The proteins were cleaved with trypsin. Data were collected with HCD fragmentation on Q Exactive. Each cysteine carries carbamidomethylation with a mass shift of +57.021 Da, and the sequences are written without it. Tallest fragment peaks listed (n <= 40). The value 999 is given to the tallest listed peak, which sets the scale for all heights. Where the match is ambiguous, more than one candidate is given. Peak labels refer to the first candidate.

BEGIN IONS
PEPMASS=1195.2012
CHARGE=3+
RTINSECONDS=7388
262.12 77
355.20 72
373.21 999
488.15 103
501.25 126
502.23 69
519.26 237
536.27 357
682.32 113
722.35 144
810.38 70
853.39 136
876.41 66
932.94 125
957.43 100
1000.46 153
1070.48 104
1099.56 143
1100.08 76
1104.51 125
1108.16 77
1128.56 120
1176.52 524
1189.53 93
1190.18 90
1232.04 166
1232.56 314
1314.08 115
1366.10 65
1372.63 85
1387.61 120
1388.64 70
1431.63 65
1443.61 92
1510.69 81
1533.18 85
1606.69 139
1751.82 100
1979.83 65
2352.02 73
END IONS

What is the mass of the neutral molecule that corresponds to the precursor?
3582.582 Da, i.e. (m/z − 1.00728) × 3.

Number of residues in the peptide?
Number of residues: 29.

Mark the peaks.
373.21 y3 +PEK; 536.27 y4 +Y; 722.35 y5 +W; 853.39 y6 +M; 1000.46 y7 +F; 1372.63 y10 +CIV; 1751.82 y15; 876.41 y15^2; 932.94 y16^2 +L; 1070.48 y18^2 +CD; 2352.02 y20 +PD; 1176.52 y20^2; 1314.08 y22^2 +FQ; 1387.61 y23^2 +F; 1533.18 y25^2 +YQ; 1108.16 y27^3 +KE; 262.12 b2 +NF; 519.26 b4 +KE; 682.32 b5 +Y; 810.38 b6 +Q; 957.43 b7 +F; 1104.51 b8 +F; 1232.56 b9 +Q; 1366.10 b23^2; 1431.63 b24^2 +M; 355.20 y3-H2O; 1232.04 y21-NH3^2; 501.25 b4-H2O; 502.23 b4-NH3; 1189.53 precursor-NH3^3; 488.15 internal PDCD

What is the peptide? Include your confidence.
NFKEYQFFQPDCDLGGGAHCIVFMWYPEK
Conf.: 99%